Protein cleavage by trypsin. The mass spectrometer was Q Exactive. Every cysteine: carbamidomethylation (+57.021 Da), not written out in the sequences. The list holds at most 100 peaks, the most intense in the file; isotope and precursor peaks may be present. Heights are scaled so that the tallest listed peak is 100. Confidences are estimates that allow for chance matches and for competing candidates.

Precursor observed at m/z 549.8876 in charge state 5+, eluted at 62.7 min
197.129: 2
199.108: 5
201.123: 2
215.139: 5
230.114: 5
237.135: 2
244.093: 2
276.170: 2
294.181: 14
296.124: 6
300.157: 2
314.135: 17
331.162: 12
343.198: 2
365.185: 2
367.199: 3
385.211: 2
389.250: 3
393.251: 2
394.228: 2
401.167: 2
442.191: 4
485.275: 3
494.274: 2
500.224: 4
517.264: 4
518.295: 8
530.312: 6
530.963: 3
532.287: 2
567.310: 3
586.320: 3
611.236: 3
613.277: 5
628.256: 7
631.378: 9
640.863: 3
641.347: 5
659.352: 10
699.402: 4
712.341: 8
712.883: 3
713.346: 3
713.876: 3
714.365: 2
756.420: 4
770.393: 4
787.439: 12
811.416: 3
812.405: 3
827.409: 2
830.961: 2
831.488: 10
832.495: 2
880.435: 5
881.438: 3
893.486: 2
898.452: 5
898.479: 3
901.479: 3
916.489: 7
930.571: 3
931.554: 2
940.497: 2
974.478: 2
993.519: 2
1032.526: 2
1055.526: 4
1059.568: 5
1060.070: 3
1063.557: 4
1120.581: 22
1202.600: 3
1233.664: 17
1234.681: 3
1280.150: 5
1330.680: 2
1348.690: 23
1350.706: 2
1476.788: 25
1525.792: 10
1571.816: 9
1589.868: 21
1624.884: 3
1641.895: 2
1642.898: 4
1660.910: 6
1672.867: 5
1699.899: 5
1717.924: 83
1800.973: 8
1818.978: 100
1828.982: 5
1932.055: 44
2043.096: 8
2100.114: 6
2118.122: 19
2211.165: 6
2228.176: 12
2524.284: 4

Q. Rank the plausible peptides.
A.
- VSPTDQGELTGALKDLGFEKEHVFK: 0.99

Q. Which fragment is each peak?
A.
1818.978  y16
1717.924  y15
1932.055  y17
1476.788  y12
1348.690  y11
1120.581  y9
1589.868  y13
2118.122  y19
1233.664  y10
314.135  PTD internal
294.181  y2
2228.176  y20-H2O
787.439  y6
659.352  y5
1800.973  y16-H2O
2043.096  y18-H2O
628.256  PTDQGE internal
916.489  y7
530.312  y4
296.124  PTD-H2O internal
2100.114  y19-H2O
1660.910  y14
1280.150  y23^2
1059.568  y19^2
215.139  LT internal
199.108  PT internal
641.347  y5-H2O
230.114  TGA internal
442.191  PTDQ internal
1063.557  y8
1642.898  y14-H2O
367.199  b4-H2O
1060.070  y19^2 isotope
898.479  y7-H2O
901.479  y16-NH3^2
532.287  y8^2
197.129  y3^2
830.961  y14^2
401.167  SPTD internal
1330.680  y11-H2O
343.198  LTGA internal
393.251  y3
385.211  b4
244.093  DQ internal
494.274  KEHV internal
237.135  HV internal
300.157  GEL internal
276.170  y2-H2O
394.228  y6^2

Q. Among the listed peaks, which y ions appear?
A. y2, y3, y4, y5, y6, y7, y8, y9, y10, y11, y12, y13, y14, y15, y16, y17, y19 and y23.